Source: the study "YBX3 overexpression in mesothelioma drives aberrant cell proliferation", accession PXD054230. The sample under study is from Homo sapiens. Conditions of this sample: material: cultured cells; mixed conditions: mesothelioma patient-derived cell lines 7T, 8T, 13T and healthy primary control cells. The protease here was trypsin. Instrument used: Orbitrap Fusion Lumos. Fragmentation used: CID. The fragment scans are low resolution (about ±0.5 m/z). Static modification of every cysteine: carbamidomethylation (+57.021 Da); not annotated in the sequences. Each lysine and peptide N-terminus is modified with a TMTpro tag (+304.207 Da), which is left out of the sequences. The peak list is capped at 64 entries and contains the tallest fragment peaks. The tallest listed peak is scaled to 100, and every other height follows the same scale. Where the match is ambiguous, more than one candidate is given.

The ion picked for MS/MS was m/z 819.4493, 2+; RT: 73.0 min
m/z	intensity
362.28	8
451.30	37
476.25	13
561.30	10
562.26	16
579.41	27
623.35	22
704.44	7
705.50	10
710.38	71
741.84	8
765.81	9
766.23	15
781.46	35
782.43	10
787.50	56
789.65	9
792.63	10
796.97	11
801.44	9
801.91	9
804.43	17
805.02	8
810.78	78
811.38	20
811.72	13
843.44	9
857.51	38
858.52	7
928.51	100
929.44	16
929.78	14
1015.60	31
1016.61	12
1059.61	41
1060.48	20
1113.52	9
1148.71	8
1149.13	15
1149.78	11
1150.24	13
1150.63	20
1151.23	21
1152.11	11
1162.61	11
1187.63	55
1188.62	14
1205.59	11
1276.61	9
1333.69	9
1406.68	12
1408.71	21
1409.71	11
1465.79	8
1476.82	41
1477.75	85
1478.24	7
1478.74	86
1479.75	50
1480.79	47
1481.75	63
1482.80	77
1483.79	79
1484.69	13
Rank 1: GNFSAFMQK
Probability: 0.99
PTMs: only the fixed ones
Precursor error: -3.2 ppm
Measured neutral mass: 1636.884 Da
Residues the ladder does not order: F6-M7
Fragment assignments:
362.28	8	b(1)
451.30	37	y(1)
476.25	13	b(2)
561.30	10	y(2)-H2O
562.26	16	?
579.41	27	y(2)
623.35	22	b(3)
704.44	7	?
705.50	10	?
710.38	71	b(4) or y(3)
741.84	8	?
765.81	9	?
766.23	15	?
781.46	35	b(5)
782.43	10	b(5) 13C
787.50	56	?
789.65	9	?
792.63	10	?
796.97	11	?
801.44	9	?
801.91	9	?
804.43	17	?
805.02	8	?
810.78	78	p-H2O(2+)
811.38	20	?
811.72	13	?
843.44	9	?
857.51	38	y(4)
858.52	7	y(4) 13C
928.51	100	y(5)
929.44	16	y(5) 13C
929.78	14	?
1015.60	31	y(6)
1016.61	12	y(6) 13C
1059.61	41	b(7)
1060.48	20	b(7) 13C
1113.52	9	?
1148.71	8	?
1149.13	15	?
1149.78	11	?
1150.24	13	?
1150.63	20	?
1151.23	21	?
1152.11	11	?
1162.61	11	y(7)
1187.63	55	b(8)
1188.62	14	b(8) 13C
1205.59	11	?
1276.61	9	y(8)
1333.69	9	?
1406.68	12	?
1408.71	21	?
1409.71	11	?
1465.79	8	?
1476.82	41	?
1477.75	85	?
1478.24	7	?
1478.74	86	?
1479.75	50	?
1480.79	47	?
1481.75	63	?
1482.80	77	?
1483.79	79	?
1484.69	13	?